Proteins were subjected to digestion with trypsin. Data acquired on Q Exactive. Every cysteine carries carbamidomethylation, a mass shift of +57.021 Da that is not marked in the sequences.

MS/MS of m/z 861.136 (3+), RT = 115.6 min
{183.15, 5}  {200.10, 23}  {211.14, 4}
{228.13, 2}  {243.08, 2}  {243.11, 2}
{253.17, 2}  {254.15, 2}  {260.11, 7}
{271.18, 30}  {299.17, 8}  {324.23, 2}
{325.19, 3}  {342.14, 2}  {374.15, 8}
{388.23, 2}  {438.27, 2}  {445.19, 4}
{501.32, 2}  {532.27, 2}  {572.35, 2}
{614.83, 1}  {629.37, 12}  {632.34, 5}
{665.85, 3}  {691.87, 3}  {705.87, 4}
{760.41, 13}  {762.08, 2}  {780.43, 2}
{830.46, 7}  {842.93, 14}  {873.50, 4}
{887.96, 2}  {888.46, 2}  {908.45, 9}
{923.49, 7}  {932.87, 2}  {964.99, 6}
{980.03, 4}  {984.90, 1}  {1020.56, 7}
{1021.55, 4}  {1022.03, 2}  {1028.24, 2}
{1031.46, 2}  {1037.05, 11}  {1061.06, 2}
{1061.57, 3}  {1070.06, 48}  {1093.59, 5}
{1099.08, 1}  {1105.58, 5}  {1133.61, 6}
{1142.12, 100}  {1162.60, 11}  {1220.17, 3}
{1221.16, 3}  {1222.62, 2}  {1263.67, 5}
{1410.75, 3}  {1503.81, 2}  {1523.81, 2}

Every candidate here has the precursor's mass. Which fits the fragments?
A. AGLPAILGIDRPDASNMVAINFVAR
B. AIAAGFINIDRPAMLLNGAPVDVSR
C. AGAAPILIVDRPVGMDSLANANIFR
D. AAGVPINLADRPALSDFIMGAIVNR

Option D.

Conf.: almost certain
Peak assignments: 183.15 int PI-28 | 200.10 b3 | 211.14 int PI | 228.13 int IN | 254.15 int GVP | 260.11 int MGA | 271.18 a4 | 299.17 b4 | 325.19 int PIN | 388.23 y3 | 438.27 int PINL | 501.32 y4 | 572.35 y5 | 629.37 y6 | 760.41 y7 | 830.46 y15^2 | 873.50 y8 | 887.96 y16^2 | 888.46 y16^2 isotope | 923.49 y17^2 | 980.03 y18^2 | 1020.56 y9 | 1037.05 y19^2 | 1061.57 b11-17 | 1093.59 y20^2 | 1133.61 y21-17^2 | 1142.12 y21^2 | 1220.17 y23^2 | 1222.62 y11 | 1503.81 y14